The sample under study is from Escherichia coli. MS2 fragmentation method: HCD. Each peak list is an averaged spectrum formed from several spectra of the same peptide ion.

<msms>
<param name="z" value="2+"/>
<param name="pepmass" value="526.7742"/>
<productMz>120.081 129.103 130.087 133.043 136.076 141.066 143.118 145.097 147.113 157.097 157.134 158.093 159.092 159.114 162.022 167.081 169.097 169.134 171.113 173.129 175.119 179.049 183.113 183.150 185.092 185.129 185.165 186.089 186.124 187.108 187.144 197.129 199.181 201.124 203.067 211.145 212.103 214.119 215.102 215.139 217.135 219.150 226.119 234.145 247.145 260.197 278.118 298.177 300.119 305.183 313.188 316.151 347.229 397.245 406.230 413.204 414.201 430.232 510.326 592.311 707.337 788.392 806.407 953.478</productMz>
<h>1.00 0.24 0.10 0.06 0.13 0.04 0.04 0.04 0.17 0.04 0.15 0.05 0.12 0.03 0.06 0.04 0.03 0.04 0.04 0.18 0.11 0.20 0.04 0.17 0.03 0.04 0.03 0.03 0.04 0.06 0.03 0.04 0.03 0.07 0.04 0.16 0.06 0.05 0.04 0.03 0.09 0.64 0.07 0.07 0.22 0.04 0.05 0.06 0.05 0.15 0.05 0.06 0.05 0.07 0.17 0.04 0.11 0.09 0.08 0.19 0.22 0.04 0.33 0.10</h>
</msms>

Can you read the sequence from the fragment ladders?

From precursor m/z 526.7742 and charge 2+, the neutral mass comes to 1051.534 Da.

Stepping through the y ions from the C-terminus, beginning from water plus a proton (19.018):
y1 147.113: +128.095 = K
y3 305.183: +158.070 = a gap that may be A + S, or G + T (this step gives no order)
y4 406.230: +101.047 = T
y5 592.311: +186.081 = W
y6 707.337: +115.026 = D
y7 806.407: +99.070 = V
y8 953.478: +147.071 = F
MH+ exceeds the last y ion by 99.06, corresponding to V

From these steps alone: VFVDWT<gap 158.070>K.

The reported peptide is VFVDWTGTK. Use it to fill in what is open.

158.070 = GT (calculated 158.069)
Peptide mass: 1051.534 Da (calculated).

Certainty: near certain
Ions assigned:
120.08: imm F
219.15: a2
806.41: y7
129.10: y1-H2O
247.15: b2
707.34: y6
592.31: y5
147.11: y1
406.23: y4
305.18: y3
159.09: imm W
953.48: y8
130.09: y1-NH3
187.11: VD-CO internal
215.10: VD internal
788.39: y7-H2O